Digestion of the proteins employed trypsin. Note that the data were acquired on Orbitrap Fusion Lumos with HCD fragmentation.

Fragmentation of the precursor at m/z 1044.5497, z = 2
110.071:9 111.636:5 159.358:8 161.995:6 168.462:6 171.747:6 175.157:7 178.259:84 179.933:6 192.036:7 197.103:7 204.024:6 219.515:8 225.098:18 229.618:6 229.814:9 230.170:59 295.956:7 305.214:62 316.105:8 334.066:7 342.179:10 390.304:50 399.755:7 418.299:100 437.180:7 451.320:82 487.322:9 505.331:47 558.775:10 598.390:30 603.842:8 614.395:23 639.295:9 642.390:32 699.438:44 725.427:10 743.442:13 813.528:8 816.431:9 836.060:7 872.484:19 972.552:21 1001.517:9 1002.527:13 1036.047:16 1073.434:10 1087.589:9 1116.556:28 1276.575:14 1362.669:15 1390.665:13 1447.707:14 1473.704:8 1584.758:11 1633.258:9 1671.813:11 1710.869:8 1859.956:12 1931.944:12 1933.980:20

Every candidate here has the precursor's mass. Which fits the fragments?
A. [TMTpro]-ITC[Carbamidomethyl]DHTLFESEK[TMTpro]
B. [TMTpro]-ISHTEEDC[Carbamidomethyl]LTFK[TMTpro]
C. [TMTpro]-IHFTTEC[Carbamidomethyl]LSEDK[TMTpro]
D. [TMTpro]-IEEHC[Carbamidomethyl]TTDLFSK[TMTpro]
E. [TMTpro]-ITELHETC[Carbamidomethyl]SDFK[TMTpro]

It is B, [TMTpro]-ISHTEEDC[Carbamidomethyl]LTFK[TMTpro]. Tally of matched b and y ions: 2 for A, 14 for B, 2 for C, 2 for D and 3 for E.

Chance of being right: 99%
Ion assignments: 110.071 (Imm-H), 197.103 (internal SH-CO), 225.098 (internal SH), 305.214 (intact tag), 390.304 (a(1)), 418.299 (b(1)), 451.320 (y(1)), 487.322 (b(2)-H2O), 505.331 (b(2)), 558.775 (b(7)++), 598.390 (y(2)), 614.395 (a(3)), 642.390 (b(3)), 699.438 (y(3)), 725.427 (b(4)-H2O), 743.442 (b(4)), 872.484 (b(5)), 972.552 (y(5)), 1001.517 (b(6)), 1036.047 (p-NH3++), 1087.589 (y(6)), 1116.556 (b(7)), 1276.575 (b(8))